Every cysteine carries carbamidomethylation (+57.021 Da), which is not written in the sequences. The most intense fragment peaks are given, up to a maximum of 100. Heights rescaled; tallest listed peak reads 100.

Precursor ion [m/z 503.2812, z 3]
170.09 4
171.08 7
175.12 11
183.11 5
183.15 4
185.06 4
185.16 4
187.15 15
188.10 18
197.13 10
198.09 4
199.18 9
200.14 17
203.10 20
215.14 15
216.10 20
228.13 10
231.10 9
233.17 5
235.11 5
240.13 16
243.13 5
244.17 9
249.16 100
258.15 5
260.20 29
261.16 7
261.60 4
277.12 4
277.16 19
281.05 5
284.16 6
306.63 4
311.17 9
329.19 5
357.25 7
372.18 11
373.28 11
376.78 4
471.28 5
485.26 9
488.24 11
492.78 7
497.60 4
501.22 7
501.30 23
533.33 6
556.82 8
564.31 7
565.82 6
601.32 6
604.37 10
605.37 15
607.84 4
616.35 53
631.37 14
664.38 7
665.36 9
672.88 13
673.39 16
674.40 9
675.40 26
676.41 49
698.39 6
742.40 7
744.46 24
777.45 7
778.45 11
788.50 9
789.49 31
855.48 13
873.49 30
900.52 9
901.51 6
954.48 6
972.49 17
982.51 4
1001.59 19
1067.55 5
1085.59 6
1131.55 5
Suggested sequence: YLTEKEIEELIK - 99%
Modified residues: none
Chemical formula: C69H114N14O23
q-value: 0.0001
Observed mass: 1506.822 Da
Ion assignments: y3++ = 187.15, a2 = 249.16, y2 = 260.20, b2 = 277.16, int. EIE = 372.18, y3 = 373.28, int. IEEL = 485.26, int. TEKE = 488.24, y8-NH3++ = 492.78, prec-NH3+++ = 497.60, int. EIEE = 501.22, y8++ = 501.30, y9-H2O++ = 556.82, y9++ = 565.82, y10++ = 616.35, y5 = 631.37, y11-NH3++ = 664.38, y11++ = 672.88, y11++ iso1 = 673.39, y6 = 744.46, y7-H2O = 855.48, y7 = 873.49, y8 = 1001.59

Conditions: Sample details: organism: Plasmodium falciparum; strain: NF54; extract: streptavidin pull-down of biotinylated proteins; method: nanoLC-MS/MS Orbitrap Exploris 480 DDA positive mode. Digestion protease: trypsin. Ion dissociation was performed by HCD.